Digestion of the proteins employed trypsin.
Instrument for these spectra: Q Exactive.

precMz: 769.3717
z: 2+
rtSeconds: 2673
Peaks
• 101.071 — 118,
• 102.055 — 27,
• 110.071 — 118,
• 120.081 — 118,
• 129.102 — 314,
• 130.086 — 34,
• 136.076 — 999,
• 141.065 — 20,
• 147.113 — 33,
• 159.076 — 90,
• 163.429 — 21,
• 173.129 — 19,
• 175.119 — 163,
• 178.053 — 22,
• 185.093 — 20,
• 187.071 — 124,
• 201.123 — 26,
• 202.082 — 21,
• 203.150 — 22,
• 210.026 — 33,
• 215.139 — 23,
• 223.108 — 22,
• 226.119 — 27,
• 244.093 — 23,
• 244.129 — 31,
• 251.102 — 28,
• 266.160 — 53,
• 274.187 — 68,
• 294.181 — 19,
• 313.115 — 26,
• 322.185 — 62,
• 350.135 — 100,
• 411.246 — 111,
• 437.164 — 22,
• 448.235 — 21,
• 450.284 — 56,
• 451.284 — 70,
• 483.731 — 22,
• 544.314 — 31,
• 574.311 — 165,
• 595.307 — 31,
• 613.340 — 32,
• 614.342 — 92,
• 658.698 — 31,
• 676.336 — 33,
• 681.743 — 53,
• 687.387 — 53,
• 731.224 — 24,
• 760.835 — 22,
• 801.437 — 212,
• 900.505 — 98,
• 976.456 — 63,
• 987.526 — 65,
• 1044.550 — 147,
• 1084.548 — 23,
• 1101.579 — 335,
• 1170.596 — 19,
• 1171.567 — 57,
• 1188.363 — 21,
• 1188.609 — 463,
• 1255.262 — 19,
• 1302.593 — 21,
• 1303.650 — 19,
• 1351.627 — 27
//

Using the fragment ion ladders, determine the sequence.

The 2+ precursor ion, m/z 769.3717, has neutral mass 1536.729 Da.

The y ladder begins at 19.018 (water plus a proton) and is read from the C-terminus:
y1 175.119: +156.101 = R
y2 274.187: +99.068 = V
y3 411.246: +137.059 = H
y4 574.311: +163.065 = Y
y5 687.387: +113.076 = L/I
y6 801.437: +114.050 = N
y7 900.505: +99.068 = V
y8 987.526: +87.021 = S
y9 1044.550: +57.024 = G
y10 1101.579: +57.029 = G
y11 1188.609: +87.030 = S
From the last y ion to the intact peptide (MH+): 349.13 = tentatively W + Y, order unknown

b series (read from the N-terminus; start 1.007, a proton):
b? 187.071: +186.064 = tentatively W, or A + D, or E + G, order unknown
b? 350.135: +163.064 = Y
b? 437.164: +87.029 = S

These steps get as far as <gap 186.064>YSGGSVNLYHVR, leaving the gaps open. Each L may be isoleucine.

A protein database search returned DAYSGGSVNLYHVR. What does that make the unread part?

- DA: calculated 186.064, observed 186.064
Its calculated mass is 1536.732 Da, and the precursor gives 1536.729.

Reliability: 99%
Assigned peaks:
- immonium H, 110.071
- immonium Y, 136.076
- a2, 159.076
- y1, 175.119
- b2, 187.071
- internal SGG, 202.082
- internal YS-CO, 223.108
- internal GSV-H2O, 226.119
- internal GSV, 244.129
- internal YS, 251.102
- y2, 274.187
- b3, 350.135
- y3, 411.246
- b4, 437.164
- y4, 574.311
- y12(2+), 676.336
- y5, 687.387
- y6, 801.437
- y7, 900.505
- y8, 987.526
- y9, 1044.550
- y10-NH3, 1084.548
- y10, 1101.579
- y11-H2O, 1170.596
- y11, 1188.609